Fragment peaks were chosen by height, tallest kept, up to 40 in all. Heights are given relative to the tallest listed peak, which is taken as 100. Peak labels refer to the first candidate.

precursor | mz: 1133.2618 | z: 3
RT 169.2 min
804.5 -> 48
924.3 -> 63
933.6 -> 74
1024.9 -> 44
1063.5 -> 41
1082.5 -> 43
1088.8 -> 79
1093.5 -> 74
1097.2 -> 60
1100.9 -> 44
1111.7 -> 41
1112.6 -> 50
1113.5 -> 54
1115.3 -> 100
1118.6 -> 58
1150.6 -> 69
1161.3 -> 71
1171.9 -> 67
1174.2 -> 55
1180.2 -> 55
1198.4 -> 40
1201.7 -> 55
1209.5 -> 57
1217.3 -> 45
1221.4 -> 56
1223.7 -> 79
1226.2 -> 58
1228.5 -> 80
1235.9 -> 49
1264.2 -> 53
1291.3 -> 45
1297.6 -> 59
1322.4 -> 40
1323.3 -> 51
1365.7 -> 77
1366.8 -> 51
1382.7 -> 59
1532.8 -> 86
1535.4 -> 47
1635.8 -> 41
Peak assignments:
804.5  y6
1063.5  y8
1150.6  y9
1532.8  y13
1323.3  y22++
1535.4  y26++
933.6  b14++
1297.6  b21++
1382.7  b23++
Sequences that fit:
  (+229.16)-VPVLDHWWQTETGSPITASC(+57.02)VGLGNSK(+229.16)	90%
Mods: a TMT 6/10/11-plex tag on the N-terminus, carbamidomethylation on C20 and a TMT 6/10/11-plex tag on K27; Calculated mass: 3396.7542 Da; Precursor error: +2.8 ppm; Backbone bonds with an ion: 7 of 26; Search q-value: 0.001; Source protein: Acyl-CoA synthetase short-chain family member 3, mitochondrial (ACSS3, Q9H6R3); Species: Homo sapiens; Residues whose order the peaks leave open: P2-D5, H6-S14, P15-A18, C20-V21, G22-L23, G24-K27

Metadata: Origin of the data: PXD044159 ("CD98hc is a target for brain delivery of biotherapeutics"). Derived from Homo sapiens. Digestion was done with trypsin. Recorded with CID fragmentation (instrument: Orbitrap Fusion). MS2 resolution: low (0.5 m/z tolerance).